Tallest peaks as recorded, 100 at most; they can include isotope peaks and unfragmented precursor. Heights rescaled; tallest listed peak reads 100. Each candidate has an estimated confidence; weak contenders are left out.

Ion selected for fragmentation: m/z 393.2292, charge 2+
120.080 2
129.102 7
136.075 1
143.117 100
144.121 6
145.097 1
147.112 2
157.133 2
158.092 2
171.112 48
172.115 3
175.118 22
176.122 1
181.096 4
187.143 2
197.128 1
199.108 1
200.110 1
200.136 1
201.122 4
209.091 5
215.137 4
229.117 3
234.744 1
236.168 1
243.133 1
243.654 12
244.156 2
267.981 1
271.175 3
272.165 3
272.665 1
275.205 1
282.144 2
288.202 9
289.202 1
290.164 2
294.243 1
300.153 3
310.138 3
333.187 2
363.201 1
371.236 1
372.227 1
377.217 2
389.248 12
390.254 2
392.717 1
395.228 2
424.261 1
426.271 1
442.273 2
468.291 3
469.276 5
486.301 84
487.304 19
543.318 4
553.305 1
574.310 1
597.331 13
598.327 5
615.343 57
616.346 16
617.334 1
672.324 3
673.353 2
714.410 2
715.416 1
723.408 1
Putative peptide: AVEPTLR, probability 99%
Modified residues: none
Theoretical neutral mass: 784.4443 Da
Precursor error: -0.6 ppm
Source protein: Chondroitin sulfate synthase mig-22 (mig-22, P45895)
Residues: 755-761
Taxon: Caenorhabditis elegans
Order taken from the database: none
Matched peaks: y(1) 175.118, y(2) 288.202, y(3) 389.248, y(4) 486.301, y(4)^2 243.654, y(5) 615.343, y(6) 714.410, b(2) 171.112, b(3) 300.153, y(1)-NH3 158.092, y(2)-NH3 271.175, y(3)-H2O 371.236, y(3)-NH3 372.227, y(4)-H2O 468.291, y(4)-NH3 469.276, y(5)-H2O 597.331, b(3)-H2O 282.144, a(2) 143.117, int. PT-H2O 181.096, int. TL-CO 187.143, int. TL-H2O 197.128, int. PT 199.108, int. VE-CO 201.122, int. TL 215.137, int. VE 229.117, a(2)+i 144.121, b(2)+i 172.115, y(1)+i 176.122, y(4)^2+i 244.156, y(2)+i 289.202, y(3)+i 390.254, y(4)+i 487.304, y(5)+i 616.346, y(6)+i 715.416

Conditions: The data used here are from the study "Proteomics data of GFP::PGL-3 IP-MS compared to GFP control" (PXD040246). The sample under study is from Caenorhabditis elegans. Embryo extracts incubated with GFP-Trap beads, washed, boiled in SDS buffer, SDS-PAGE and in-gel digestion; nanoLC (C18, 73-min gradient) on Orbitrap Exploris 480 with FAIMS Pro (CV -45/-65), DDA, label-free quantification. Sample conditions: material: embryos; treatment: heat stress (26 °C); extract: GFP-Trap immunoprecipitation. Protein digestion was performed with trypsin. Precursors were fragmented using HCD; instrument: Orbitrap Exploris 480.